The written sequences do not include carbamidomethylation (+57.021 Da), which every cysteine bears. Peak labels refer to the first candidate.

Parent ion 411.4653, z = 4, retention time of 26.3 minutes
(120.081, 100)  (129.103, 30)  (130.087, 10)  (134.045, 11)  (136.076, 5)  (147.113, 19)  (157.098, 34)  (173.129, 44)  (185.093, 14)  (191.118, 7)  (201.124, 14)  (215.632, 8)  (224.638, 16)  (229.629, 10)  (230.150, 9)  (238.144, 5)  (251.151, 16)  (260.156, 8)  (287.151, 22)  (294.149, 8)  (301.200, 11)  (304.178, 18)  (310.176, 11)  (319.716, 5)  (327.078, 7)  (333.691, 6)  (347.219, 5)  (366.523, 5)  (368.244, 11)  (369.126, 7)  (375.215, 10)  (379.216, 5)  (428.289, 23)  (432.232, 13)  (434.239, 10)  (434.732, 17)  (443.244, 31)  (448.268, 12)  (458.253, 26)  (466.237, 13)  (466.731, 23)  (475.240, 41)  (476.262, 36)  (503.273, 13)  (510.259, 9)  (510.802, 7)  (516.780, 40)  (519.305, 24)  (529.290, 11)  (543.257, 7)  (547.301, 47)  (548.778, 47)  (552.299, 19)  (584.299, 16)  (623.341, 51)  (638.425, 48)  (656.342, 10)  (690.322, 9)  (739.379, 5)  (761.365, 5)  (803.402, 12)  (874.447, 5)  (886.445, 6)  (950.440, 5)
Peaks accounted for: 147.113 y1 +K, 294.149 y2 +M[Oxidation], 475.240 y7++, 548.778 y8++ +F, 584.299 y9++ +A, 304.178 b2 +FR, 375.215 b3 +A, 476.262 b4 +T, 547.301 b5 +A, 129.103 y1-H2O, 130.087 y1-NH3, 230.150 y2-CH4SO, 443.244 y7-CH4SO++, 466.237 y7-H2O++, 466.731 y7-NH3++, 516.780 y8-CH4SO++, 552.299 y9-CH4SO++, 739.379 y12-H2O++, 287.151 b2-NH3, 458.253 b4-H2O, 229.629 b4-H2O++, 529.290 b5-H2O, 347.219 a3, 448.268 a4, 519.305 a5, 503.273 int. AFQR, 543.257 int. QREE, 120.081 imm(F)
Top hit: FRATAFQREELM[Oxidation]K, probability 99%
Molecular formula: C72H115N21O21S; Calculated mass: 1641.8297 Da; Intensity explained: 58%; Source protein: E3 ubiquitin-protein ligase rififylin (RFFL, Q8WZ73); Protein positions: 91-103; Observed mass: 1641.832 Da

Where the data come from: Organism(s): Homo sapiens. Digestion was done with trypsin. The fragments were produced by HCD.